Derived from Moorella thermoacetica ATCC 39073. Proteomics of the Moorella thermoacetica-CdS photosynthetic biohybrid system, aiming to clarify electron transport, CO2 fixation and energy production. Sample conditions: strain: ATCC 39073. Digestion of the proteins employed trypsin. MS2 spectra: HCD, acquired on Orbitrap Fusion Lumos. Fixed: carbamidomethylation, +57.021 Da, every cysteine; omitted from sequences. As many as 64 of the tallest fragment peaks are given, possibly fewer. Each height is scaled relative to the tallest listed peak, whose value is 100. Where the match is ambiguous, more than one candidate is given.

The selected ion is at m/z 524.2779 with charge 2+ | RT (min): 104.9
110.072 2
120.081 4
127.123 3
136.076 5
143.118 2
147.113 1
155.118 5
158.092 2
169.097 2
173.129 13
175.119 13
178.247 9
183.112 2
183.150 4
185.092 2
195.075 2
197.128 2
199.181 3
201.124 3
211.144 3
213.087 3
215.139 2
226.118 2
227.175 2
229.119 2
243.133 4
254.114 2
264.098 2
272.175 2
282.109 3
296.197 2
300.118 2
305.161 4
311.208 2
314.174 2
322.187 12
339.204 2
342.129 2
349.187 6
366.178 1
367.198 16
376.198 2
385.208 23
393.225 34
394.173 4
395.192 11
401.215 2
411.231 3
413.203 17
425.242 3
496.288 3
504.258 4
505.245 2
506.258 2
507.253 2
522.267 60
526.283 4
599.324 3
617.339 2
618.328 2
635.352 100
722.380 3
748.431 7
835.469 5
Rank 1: (pyro)-QTSILEAFR
Assignment confidence: 0.99
Formula: C47H74N12O15 | Share of listed intensity explained: 77% | Backbone bonds with an ion: 7 of 8 | Order not shown by the fragments: Q1-T2
Ions assigned: {"immonium F": 120.081, "y1-NH3": 158.092, "internal SI-CO": 173.129, "y1": 175.119, "internal SI-H2O": 183.112, "a2": 185.092, "b2-H2O": 195.075, "internal IL-CO": 199.181, "internal SI": 201.124, "b2": 213.087, "internal LE-CO": 215.139, "internal IL": 227.175, "internal LE": 243.133, "b3-H2O": 282.109, "b3": 300.118, "y2-NH3": 305.161, "internal LEA": 314.174, "y2": 322.187, "y3-NH3": 376.198, "a4": 385.208, "y3": 393.225, "b4-H2O": 395.192, "b4": 413.203, "y4-H2O": 504.258, "y4-NH3": 505.245, "y4": 522.267, "b5": 526.283, "y5-H2O": 617.339, "y5-NH3": 618.328, "y5": 635.352, "y6": 748.431, "y7": 835.469}